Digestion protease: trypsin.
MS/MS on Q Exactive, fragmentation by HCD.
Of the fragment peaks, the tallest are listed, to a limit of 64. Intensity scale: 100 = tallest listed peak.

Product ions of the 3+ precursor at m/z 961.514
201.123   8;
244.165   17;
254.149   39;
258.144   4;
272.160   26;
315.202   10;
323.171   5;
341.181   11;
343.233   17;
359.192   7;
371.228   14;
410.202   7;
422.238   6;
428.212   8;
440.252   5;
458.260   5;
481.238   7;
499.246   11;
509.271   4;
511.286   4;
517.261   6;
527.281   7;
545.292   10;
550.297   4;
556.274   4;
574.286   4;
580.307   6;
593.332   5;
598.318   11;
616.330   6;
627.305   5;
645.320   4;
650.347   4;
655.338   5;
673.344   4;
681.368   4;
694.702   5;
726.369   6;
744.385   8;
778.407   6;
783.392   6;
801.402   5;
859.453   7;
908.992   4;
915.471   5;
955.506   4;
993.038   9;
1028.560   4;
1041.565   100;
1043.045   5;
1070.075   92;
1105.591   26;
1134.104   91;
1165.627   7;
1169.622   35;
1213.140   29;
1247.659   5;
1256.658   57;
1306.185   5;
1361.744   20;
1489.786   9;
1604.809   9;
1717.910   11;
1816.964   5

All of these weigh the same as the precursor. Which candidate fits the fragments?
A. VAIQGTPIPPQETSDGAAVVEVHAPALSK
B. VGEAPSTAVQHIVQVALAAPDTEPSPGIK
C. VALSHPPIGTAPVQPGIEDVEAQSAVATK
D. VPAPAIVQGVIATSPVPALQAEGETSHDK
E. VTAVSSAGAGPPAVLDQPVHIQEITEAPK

Choose E, VTAVSSAGAGPPAVLDQPVHIQEITEAPK.

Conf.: near certain
Ions assigned: {"244.17": "y_2", "315.20": "y_3", "915.47": "y_8", "1028.56": "y_9", "1361.74": "y_12", "681.37": "y_12²⁺", "1489.79": "y_13", "1604.81": "y_14", "859.45": "y_15²⁺", "1816.96": "y_16", "908.99": "y_16²⁺", "993.04": "y_18²⁺", "1041.57": "y_19²⁺", "1070.08": "y_20²⁺", "1105.59": "y_21²⁺", "1134.10": "y_22²⁺", "1213.14": "y_24²⁺", "1256.66": "y_25²⁺", "1306.19": "y_26²⁺", "201.12": "b_2", "272.16": "b_3", "371.23": "b_4", "458.26": "b_5", "545.29": "b_6", "616.33": "b_7", "673.34": "b_8", "744.39": "b_9", "801.40": "b_10", "1165.63": "b_14", "1717.91": "b_19", "1169.62": "b_24²⁺", "1247.66": "y_11-NH3", "254.15": "b_3-H2O", "440.25": "b_5-H2O", "527.28": "b_6-H2O", "598.32": "b_7-H2O", "655.34": "b_8-H2O", "726.37": "b_9-H2O", "783.39": "b_10-H2O", "343.23": "a_4", "955.51": "precursor-H2O³⁺", "258.14": "internal AVS", "323.17": "internal AGPP", "359.19": "internal TAVS", "593.33": "internal PPAVLD"}